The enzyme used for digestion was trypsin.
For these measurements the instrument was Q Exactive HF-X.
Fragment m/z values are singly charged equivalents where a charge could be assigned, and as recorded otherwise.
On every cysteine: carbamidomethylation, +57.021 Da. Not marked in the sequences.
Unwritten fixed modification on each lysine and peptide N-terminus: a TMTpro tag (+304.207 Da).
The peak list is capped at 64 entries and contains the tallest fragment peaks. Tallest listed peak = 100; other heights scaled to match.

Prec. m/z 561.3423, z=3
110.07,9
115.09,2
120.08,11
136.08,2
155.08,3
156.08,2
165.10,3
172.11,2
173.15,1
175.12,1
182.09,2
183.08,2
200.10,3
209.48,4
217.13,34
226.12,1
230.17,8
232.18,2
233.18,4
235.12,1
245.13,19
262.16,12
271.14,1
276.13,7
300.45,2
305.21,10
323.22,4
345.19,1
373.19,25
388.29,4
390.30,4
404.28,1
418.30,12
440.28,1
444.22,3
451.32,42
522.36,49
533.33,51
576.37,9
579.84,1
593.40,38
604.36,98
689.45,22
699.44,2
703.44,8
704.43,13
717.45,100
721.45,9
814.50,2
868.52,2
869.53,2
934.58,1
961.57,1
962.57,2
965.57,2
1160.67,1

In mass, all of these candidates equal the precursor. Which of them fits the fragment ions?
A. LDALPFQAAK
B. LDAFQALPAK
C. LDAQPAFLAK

The answer is A, LDALPFQAAK. Matched b and y fragment ions: 13 for A, 6 for B and 6 for C.

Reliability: almost certain
Interpreted peaks: Imm-F at 120.08, internal QA-CO at 172.11, internal QA at 200.10, internal PF-CO at 217.13, internal PF at 245.13, internal QAA at 271.14, internal FQ at 276.13, cleaved tag at 305.21, internal PFQ at 373.19, a(1) at 390.30, b(1) at 418.30, internal PFQA at 444.22, y(1) at 451.32, y(2) at 522.36, b(2) at 533.33, a(3) at 576.37, y(3) at 593.40, b(3) at 604.36, a(4) at 689.45, b(4)-H2O at 699.44, y(4)-H2O at 703.44, y(4)-NH3 at 704.43, b(4) at 717.45, y(4) at 721.45, b(5) at 814.50, y(5) at 868.52, b(6) at 961.57, y(6) at 965.57, b(8) at 1160.67